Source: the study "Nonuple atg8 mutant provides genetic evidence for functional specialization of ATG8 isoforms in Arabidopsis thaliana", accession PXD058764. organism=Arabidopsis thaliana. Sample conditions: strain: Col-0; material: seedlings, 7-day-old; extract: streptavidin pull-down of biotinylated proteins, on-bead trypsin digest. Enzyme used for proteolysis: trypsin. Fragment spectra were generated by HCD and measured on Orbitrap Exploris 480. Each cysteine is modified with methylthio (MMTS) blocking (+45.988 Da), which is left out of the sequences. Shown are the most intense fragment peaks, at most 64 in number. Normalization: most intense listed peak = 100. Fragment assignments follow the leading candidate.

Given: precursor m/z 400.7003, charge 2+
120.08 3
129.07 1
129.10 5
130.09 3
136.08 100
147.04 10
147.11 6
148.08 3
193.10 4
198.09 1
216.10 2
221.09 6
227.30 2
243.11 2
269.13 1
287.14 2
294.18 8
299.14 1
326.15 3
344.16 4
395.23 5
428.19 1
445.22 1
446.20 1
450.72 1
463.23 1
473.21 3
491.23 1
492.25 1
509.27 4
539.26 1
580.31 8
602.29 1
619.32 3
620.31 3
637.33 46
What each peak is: {"147.11": "y1", "294.18": "y2", "395.23": "y3", "509.27": "y4", "580.31": "y5", "637.33": "y6", "221.09": "b2", "129.10": "y1-H2O", "130.09": "y1-NH3", "492.25": "y4-NH3", "619.32": "y6-H2O", "620.31": "y6-NH3", "193.10": "a2", "129.07": "int GA", "198.09": "int NT-H2O", "216.10": "int NT", "243.11": "int GAN", "269.13": "int ANT-H2O", "287.14": "int ANT", "344.16": "int GANT", "120.08": "imm F", "136.08": "imm Y"}
Possible peptides:
  YGANTFK | 99%
Mods: none
Calculated mass: 799.3865 Da
Error: -0.5 ppm
Explained intensity: 87%
Neutral mass: 799.386 Da
Order taken from the database: none